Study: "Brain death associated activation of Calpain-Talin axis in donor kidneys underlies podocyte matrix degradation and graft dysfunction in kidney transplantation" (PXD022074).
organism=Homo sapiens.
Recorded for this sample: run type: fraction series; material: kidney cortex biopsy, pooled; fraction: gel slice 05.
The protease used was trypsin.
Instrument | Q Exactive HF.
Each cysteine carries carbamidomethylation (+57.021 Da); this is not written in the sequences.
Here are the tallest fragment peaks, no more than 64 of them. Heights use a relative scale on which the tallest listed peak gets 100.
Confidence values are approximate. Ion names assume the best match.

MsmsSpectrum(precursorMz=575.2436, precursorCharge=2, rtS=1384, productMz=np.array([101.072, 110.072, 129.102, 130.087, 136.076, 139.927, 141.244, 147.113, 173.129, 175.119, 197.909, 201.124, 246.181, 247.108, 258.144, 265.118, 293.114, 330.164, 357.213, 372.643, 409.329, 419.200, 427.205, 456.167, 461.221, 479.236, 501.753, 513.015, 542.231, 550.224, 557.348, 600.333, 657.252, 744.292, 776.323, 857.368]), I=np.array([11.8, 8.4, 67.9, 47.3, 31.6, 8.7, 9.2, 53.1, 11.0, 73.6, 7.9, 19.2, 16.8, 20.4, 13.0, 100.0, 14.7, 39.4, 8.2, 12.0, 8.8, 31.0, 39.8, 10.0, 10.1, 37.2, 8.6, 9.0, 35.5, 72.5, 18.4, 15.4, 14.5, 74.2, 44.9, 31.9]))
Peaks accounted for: 175.119 = y1 +R | 427.205 = y3 +HD | 542.231 = y4 +D | 657.252 = y5 +D | 744.292 = y6 +S | 372.643 = y6^2 | 857.368 = y7 +I | 293.114 = b2 +EY | 265.118 = a2 | 173.129 = internal IS-CO | 201.124 = internal IS | 110.072 = immonium H | 136.076 = immonium Y
First choice: EYISDDHDR
Chance of being right: 0.99
Lower-ranked matches: -
PTMs: none | Monoisotopic mass: 1148.4734 Da | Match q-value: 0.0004 | Protein match: E3 ubiquitin-protein ligase UBR1 (UBR1, Q8IWV7) | Protein's organism: Homo sapiens | Measured neutral mass: 1148.473 Da